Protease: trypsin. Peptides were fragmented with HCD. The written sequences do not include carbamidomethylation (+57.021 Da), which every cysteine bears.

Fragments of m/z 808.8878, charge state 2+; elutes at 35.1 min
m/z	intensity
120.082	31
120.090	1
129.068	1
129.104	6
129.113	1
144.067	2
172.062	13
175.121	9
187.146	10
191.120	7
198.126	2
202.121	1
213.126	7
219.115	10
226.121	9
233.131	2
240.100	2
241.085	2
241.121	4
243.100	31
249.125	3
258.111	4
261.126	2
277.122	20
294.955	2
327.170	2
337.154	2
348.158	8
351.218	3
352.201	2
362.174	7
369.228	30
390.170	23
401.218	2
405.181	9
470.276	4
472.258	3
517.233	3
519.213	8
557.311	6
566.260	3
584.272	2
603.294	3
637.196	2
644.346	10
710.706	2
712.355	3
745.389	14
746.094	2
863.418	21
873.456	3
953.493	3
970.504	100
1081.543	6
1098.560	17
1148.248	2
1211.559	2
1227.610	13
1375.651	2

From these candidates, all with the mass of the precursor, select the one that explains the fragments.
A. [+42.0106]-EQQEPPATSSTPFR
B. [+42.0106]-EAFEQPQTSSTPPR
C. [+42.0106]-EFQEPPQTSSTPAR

B = [+42.0106]-EAFEQPQTSSTPPR. Ion matches (b and y): 2 for A, 14 for B and 2 for C.

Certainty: very strong, 99%
Assigned peaks:
mz,ion
175.121,y1
369.228,y3
470.276,y4
557.311,y5
644.346,y6
745.389,y7
873.456,y8
970.504,y9
1098.560,y10
1227.610,y11
172.062,b1
243.100,b2
390.170,b3
519.213,b4
351.218,y3-H2O
352.201,y3-NH3
1081.543,y10-NH3
144.067,a1
362.174,a3
191.120,internal-AF-CO
198.126,internal-QP-CO
219.115,internal-AF
226.121,internal-QP
240.100,internal-EQ-H2O
249.125,internal-FE-CO
258.111,internal-EQ
277.122,internal-FE
327.170,internal-PQT
348.158,internal-AFE
405.181,internal-FEQ
120.082,F immonium